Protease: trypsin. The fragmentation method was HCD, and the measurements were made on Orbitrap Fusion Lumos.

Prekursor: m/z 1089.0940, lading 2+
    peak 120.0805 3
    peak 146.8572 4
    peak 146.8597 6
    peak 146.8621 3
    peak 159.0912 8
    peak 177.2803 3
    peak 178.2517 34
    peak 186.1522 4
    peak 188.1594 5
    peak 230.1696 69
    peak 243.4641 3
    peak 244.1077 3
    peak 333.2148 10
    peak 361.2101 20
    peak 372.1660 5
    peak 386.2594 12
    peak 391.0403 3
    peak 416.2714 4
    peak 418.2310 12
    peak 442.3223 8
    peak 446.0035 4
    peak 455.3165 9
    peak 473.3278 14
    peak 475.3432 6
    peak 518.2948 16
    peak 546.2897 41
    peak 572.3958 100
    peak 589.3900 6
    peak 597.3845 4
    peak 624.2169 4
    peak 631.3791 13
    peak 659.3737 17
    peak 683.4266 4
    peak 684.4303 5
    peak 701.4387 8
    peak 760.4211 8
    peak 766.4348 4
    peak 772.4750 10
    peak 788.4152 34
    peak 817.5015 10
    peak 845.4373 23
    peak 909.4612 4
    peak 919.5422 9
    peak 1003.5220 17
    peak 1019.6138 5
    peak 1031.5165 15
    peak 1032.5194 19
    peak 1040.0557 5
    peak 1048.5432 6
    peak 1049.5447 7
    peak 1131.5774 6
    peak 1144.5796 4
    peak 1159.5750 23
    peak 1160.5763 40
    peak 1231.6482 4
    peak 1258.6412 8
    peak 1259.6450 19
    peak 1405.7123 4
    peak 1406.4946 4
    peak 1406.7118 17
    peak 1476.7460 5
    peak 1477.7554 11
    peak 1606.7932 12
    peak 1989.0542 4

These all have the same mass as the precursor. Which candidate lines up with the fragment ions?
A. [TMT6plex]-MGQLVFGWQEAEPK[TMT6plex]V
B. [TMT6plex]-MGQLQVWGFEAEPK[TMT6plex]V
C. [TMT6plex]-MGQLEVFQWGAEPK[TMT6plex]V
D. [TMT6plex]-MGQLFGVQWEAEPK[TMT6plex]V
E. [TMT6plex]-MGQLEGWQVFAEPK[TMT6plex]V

E
Totals of matched b and y ions: 10 for A, 10 for B, 11 for C, 10 for D and 16 for E.

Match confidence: confident
Peak annotations: {"120.0805": "imm. F", "159.0912": "imm. W", "230.1696": "whole tag", "244.1077": "int. GW", "333.2148": "a1", "361.2101": "b1", "372.1660": "int. GWQ", "418.2310": "b2", "455.3165": "int. PK[TMT6plex]", "475.3432": "y2", "518.2948": "a3", "546.2897": "b3", "572.3958": "y3", "631.3791": "a4", "659.3737": "b4", "683.4266": "y4-H2O", "701.4387": "y4", "760.4211": "a5", "772.4750": "y5", "788.4152": "b5", "845.4373": "b6", "919.5422": "y6", "1003.5220": "a7", "1031.5165": "b7", "1131.5774": "a8", "1159.5750": "b8", "1258.6412": "b9", "1405.7123": "b10", "1476.7460": "b11"}